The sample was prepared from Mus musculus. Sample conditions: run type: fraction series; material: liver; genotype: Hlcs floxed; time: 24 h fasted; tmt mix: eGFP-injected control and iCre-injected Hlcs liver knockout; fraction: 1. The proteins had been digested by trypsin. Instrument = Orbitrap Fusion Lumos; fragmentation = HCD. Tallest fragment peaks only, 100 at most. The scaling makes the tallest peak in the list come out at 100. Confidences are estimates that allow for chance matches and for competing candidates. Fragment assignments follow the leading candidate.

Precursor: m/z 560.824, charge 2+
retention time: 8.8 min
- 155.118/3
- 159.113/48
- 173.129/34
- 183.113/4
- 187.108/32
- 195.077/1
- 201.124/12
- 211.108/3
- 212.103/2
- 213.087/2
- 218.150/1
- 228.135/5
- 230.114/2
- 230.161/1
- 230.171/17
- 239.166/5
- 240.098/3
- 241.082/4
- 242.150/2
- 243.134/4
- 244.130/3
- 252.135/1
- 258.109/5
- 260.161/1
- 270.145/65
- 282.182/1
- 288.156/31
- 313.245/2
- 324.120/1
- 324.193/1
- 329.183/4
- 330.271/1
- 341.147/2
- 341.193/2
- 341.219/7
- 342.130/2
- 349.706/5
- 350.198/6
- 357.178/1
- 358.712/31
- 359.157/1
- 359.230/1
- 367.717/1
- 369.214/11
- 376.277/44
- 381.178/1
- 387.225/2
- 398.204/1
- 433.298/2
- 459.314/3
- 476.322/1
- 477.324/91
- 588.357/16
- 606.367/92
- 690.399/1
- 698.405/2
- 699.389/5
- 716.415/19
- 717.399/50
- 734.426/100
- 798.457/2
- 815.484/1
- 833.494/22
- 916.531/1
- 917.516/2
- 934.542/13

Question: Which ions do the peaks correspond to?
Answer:
- y1+ +K[+229.1629], 376.277
- y2+ +T, 477.324
- y3+ +E, 606.367
- y4+ +Q, 734.426
- y4++, 367.717
- y5+ +V, 833.494
- y6+ +T, 934.542
- b2+ +SV, 187.108
- b3+ +T, 288.156
- b4+ +V, 387.225
- y2-H2O+, 459.314
- y3-H2O+, 588.357
- y4-H2O+, 716.415
- y4-NH3+, 717.399
- y4-H2O++, 358.712
- y5-H2O+, 815.484
- y6-H2O+, 916.531
- y6-NH3+, 917.516
- b3-H2O+, 270.145
- b4-H2O+, 369.214
- a2+, 159.113
- a3+, 260.161
- a4+, 359.230
- internal-VT-CO, 173.129
- internal-VT-H2O, 183.113
- internal-VT, 201.124
- internal-VQ, 228.135
- internal-QE-CO, 230.114
- internal-QE-H2O, 240.098
- internal-QE, 258.109
- internal-TVQ, 329.183
- internal-QET-H2O, 341.147
- internal-VQE, 357.178
- internal-QET, 359.157
- tag ion, 230.171

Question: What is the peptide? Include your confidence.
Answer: SVTVQETK[+229.1629]
Certainty: almost certain, 99%
Other contenders: none

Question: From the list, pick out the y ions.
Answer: y1, y2, y3, y4, y5 and y6.